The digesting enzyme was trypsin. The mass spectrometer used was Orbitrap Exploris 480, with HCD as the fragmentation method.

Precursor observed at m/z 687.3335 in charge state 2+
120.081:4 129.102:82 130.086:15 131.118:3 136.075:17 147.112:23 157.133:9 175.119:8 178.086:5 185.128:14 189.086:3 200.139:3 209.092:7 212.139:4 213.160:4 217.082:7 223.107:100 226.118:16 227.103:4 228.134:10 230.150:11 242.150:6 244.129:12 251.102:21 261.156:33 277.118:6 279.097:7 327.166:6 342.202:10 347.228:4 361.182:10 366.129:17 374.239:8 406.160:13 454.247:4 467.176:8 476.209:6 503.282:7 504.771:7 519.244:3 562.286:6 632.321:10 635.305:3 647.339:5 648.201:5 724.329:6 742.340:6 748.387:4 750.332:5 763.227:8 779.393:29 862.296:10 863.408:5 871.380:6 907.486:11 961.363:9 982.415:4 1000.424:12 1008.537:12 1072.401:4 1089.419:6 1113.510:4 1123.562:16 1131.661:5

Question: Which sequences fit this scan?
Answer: SYDTKFEEINK, 99%

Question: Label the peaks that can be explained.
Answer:
147.112  y1 +K
261.156  y2 +N
374.239  y3 +I
503.282  y4 +E
632.321  y5 +E
779.393  y6 +F
907.486  y7 +K
454.247  y7++
1008.537  y8 +T
504.771  y8++
1123.562  y9 +D
562.286  y9++
251.102  b2 +SY
366.129  b3 +D
467.176  b4 +T
742.340  b6 +KF
871.380  b7 +E
1000.424  b8 +E
1113.510  b9 +I
129.102  y1-H2O
130.086  y1-NH3
244.129  y2-NH3
635.305  y10-NH3++
724.329  b6-H2O
982.415  b8-H2O
223.107  a2
189.086  int(DT-CO)
200.139  int(IN-CO)
212.139  int(TK-H2O)
217.082  int(DT)
228.134  int(IN)
230.150  int(TK)
277.118  int(FE)
279.097  int(YD)
406.160  int(FEE)
519.244  int(FEEI)
120.081  imm(F)
136.075  imm(Y)

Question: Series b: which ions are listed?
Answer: b2, b3, b4, b6, b7, b8 and b9.

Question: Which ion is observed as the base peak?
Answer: mz=223.107; ion=a2; description=the first 2 residues (SY), charge 1+, minus CO

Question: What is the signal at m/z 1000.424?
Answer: Ion: b8. m/z: 1000.424. Corresponds to the first 8 residues (SYDTKFEE), charge 1+.